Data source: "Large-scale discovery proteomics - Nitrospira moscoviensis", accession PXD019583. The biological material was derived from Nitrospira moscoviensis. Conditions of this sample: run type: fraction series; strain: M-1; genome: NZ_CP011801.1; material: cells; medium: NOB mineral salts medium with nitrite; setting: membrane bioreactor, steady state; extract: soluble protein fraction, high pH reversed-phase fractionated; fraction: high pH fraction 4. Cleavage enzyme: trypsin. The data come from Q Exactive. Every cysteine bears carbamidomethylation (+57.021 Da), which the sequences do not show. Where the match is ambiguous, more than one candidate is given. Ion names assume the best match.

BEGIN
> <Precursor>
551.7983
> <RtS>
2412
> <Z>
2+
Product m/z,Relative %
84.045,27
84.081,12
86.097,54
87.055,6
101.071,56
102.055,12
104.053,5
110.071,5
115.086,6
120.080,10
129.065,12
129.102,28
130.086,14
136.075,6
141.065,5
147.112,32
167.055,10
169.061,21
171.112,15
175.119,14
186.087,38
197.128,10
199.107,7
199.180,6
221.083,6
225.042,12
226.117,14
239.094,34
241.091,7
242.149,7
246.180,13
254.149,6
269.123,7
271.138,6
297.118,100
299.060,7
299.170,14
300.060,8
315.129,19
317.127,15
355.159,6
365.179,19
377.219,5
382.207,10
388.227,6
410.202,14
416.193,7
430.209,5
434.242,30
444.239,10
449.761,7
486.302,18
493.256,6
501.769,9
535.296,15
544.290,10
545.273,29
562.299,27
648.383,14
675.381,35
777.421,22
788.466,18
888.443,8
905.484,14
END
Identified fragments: [(147.112, "y1 +K"), (246.180, "y2 +V"), (377.219, "y3 +M"), (434.242, "y4 +G"), (562.299, "y5 +Q"), (675.381, "y6 +I"), (788.466, "y7 +L"), (315.129, "b3 +EGQ"), (129.102, "y1-H2O"), (130.086, "y1-NH3"), (545.273, "y5-NH3"), (169.061, "b2-H2O"), (297.118, "b3-H2O"), (410.202, "b4-H2O"), (102.055, "a1"), (186.087, "internal-GQ"), (242.149, "internal-QL"), (299.170, "internal-GQL"), (317.127, "internal-QGM"), (416.193, "internal-QGMV"), (430.209, "internal-IQGM"), (84.045, "immonium E-H2O"), (84.081, "immonium K-NH3"), (86.097, "immonium L/I"), (101.071, "immonium Q"), (104.053, "immonium M")]
Assignment: EGQLIQGMVK, 0.99
Modifications: none
Formula: C47H83N13O15S
Matched intensity: 62%
Bonds covered: 7 of 9
From protein: Small ribosomal subunit protein bS1 (rpsA, A0A0K2G782)
Taxon: Nitrospira moscoviensis
Probably co-isolated: TPQELFVNR (2+), giving y1 175.119, b2 199.107, y3 388.227, y4 535.296, y5 648.383, y6 777.421, y7 905.484